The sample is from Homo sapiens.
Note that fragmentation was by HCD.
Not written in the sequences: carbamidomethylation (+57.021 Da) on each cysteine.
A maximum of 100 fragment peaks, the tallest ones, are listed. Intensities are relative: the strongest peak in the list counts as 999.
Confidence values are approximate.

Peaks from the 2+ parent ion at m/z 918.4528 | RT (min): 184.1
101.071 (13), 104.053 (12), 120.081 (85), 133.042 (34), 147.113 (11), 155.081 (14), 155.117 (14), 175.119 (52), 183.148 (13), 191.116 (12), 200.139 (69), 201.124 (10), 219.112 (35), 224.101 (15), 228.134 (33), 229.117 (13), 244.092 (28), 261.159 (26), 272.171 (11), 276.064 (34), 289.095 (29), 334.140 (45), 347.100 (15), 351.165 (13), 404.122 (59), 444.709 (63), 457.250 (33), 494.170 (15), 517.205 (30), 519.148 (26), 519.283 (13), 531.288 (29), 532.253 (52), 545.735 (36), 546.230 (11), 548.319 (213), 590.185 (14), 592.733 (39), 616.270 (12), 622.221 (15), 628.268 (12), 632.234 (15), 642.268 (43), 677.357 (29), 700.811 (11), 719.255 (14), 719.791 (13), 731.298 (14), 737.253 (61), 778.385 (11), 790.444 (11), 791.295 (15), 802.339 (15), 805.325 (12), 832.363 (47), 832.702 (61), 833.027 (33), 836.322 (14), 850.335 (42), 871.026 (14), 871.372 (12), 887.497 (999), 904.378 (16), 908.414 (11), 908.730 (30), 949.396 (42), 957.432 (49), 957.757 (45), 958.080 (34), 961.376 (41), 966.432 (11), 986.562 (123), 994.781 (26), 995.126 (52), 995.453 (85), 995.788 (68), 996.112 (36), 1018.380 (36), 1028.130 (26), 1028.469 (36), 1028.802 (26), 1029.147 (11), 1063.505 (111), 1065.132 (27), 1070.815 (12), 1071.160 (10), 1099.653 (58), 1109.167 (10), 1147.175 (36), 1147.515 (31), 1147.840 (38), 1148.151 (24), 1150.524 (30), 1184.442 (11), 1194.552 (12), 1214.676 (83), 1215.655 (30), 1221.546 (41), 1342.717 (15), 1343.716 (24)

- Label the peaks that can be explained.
  175.119 y1 +R, 548.319 y4 +PYL, 677.357 y5 +E, 790.444 y6 +L, 887.497 y7 +P, 986.562 y8 +V, 1099.653 y9 +L, 1214.676 y10 +D, 1342.717 y11 +Q, 219.112 b2 +FA, 334.140 b3 +D, 494.170 b4 +C, 622.221 b5 +Q, 737.253 b6 +D, 850.335 b7 +L, 949.396 b8 +V, 531.288 y4-NH3, 719.255 b6-H2O, 191.116 a2, 201.124 int(DL-CO), 229.117 int(DL), 244.092 int(QD), 276.064 int(DC), 289.095 int(CQ), 347.100 int(ADC), 404.122 int(DCQ), 517.205 int(CQDL), 519.148 int(DCQD), 101.071 Imm-Q, 120.081 Imm-F, 133.042 Imm-C(cam), 1343.716 y11 iso1

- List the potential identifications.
  FADCQDLVPLEPYLR
Confidence: 99%